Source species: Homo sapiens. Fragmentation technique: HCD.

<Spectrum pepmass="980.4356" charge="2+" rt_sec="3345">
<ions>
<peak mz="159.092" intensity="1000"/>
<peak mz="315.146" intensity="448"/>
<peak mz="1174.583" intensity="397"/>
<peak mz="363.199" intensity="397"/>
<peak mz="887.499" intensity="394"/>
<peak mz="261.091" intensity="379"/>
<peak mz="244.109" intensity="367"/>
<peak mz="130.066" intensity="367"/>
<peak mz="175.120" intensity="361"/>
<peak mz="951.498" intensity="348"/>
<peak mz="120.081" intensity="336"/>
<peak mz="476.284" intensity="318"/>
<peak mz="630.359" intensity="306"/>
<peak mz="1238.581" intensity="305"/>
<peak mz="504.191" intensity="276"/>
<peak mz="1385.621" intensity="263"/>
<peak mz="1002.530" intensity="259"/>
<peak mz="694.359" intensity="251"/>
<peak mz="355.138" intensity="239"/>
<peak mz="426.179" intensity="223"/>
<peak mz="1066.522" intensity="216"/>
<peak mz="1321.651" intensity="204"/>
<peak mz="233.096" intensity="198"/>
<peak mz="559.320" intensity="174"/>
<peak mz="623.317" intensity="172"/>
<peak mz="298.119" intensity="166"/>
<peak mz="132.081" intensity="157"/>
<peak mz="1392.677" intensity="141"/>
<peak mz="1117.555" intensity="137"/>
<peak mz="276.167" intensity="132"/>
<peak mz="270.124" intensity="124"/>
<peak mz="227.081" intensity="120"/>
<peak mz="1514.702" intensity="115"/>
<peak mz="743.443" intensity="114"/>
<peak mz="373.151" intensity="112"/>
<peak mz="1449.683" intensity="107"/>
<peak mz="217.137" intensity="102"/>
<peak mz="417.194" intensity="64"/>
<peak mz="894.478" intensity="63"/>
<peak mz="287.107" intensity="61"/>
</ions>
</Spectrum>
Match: MEWGAFGDDGSLAM(+15.99)LSTR
Conf.: very high
Calculated monoisotopic mass: 1958.8502 Da
Error: +3.3 ppm
Matched intensity: 78%
Peak assignments: 175.120 [y1] | 276.167 [y2] | 363.199 [y3] | 476.284 [y4] | 623.317 [y5] | 694.359 [y6] | 894.478 [y8] | 951.498 [y9] | 1066.522 [y10] | 1238.581 [y12] | 1385.621 [y13] | 261.091 [b2] | 504.191 [b4] | 559.320 [y5-CH4SO] | 630.359 [y6-CH4SO] | 743.443 [y7-CH4SO] | 887.499 [y9-CH4SO] | 1002.530 [y10-CH4SO] | 1117.555 [y11-CH4SO] | 1392.677 [y14-CH4SO] | 233.096 [a2] | 244.109 [int(WG)] | 315.146 [int(WGA)] | 355.138 [int(EWG-H2O)] | 373.151 [int(EWG)] | 120.081 [Imm-F] | 159.092 [Imm-W]